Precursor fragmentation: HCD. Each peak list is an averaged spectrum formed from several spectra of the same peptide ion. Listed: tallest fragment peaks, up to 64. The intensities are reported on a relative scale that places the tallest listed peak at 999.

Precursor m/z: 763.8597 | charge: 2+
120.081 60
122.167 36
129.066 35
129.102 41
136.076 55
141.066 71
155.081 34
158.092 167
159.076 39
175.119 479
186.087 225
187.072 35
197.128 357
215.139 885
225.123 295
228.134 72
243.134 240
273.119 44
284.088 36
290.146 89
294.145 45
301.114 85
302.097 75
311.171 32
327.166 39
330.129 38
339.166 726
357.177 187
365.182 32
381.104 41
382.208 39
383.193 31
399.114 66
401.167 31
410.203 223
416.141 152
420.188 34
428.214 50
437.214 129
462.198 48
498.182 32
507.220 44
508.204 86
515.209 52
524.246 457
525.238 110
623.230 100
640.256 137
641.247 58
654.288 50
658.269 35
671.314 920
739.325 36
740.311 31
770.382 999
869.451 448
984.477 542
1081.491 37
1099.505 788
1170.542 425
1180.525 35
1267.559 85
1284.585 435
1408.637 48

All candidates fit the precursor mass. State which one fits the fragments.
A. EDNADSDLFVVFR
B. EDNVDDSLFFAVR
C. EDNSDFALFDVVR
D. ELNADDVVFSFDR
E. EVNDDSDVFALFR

Answer: D
Matched b and y ions by option: 1 for A, 1 for B, 1 for C, 15 for D and 1 for E.

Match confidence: 99%
Marked peaks:
120.081 → imm(F)
158.092 → y1-17
159.076 → internal AD-28
175.119 → y1
186.087 → internal NA
187.072 → internal AD
215.139 → a2
225.123 → b2-18
228.134 → internal LN
243.134 → b2
273.119 → y2-17
290.146 → y2
301.114 → internal NAD
302.097 → internal ADD
330.129 → internal DDV
339.166 → b3-18
357.177 → b3
401.167 → internal ADDV
410.203 → b4-18
416.141 → internal NADD
420.188 → y3-17
428.214 → b4
437.214 → y3
507.220 → y4-17
524.246 → y4
640.256 → b6-18
641.247 → b6-17
654.288 → y5-17
658.269 → b6
671.314 → y5
739.325 → b7-18
740.311 → b7-17
770.382 → y6
869.451 → y7
984.477 → y8
1081.491 → y9-18
1099.505 → y9
1170.542 → y10
1267.559 → y11-17
1284.585 → y11